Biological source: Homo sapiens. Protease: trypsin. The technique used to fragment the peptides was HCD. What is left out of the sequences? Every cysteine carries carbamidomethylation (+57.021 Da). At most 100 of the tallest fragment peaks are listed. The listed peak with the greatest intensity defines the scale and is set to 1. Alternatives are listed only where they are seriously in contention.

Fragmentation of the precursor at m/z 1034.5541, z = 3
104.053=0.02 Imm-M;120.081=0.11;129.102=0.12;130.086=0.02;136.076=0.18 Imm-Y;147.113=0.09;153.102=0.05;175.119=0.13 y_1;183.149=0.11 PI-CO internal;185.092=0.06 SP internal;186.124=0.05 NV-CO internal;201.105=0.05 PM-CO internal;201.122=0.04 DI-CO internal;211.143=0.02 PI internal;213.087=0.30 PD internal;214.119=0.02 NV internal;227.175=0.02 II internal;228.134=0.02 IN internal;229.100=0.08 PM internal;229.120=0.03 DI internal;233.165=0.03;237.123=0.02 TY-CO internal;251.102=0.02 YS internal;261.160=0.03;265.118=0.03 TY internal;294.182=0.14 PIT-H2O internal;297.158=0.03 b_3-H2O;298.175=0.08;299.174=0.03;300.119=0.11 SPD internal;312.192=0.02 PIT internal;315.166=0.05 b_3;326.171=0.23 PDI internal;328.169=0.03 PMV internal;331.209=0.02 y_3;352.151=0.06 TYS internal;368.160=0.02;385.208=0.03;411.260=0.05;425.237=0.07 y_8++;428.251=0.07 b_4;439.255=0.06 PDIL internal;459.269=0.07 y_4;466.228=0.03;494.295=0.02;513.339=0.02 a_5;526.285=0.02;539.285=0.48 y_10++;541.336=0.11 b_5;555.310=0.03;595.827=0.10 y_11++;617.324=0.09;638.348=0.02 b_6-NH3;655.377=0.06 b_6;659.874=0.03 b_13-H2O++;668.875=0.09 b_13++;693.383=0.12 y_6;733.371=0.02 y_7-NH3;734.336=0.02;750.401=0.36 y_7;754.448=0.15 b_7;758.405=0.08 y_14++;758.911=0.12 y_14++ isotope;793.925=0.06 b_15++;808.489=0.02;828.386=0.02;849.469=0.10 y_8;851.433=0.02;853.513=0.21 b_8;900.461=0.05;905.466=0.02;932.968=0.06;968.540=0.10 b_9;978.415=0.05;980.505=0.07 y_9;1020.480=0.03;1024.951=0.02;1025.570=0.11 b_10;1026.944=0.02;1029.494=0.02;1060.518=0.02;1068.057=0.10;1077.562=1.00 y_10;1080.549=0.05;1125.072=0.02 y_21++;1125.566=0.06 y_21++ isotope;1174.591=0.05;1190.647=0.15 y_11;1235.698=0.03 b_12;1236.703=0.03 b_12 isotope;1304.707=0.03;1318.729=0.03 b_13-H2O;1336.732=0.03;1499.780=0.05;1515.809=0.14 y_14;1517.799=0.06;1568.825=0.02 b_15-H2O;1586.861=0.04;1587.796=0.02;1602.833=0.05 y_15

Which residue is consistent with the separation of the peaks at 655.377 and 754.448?
With a residue mass of 99.068, valine (V) matches the gap of 99.071.

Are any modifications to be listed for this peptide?
Yes. The peptide carries the following: deamidation on N9.

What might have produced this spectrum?
  KADIINVVN[Deamidated]GPITYSPDILPMVGPHQGVR, near certain

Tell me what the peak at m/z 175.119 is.
The peak at m/z 175.119 comes from y_1, that is, the last residue (R), charge 1+.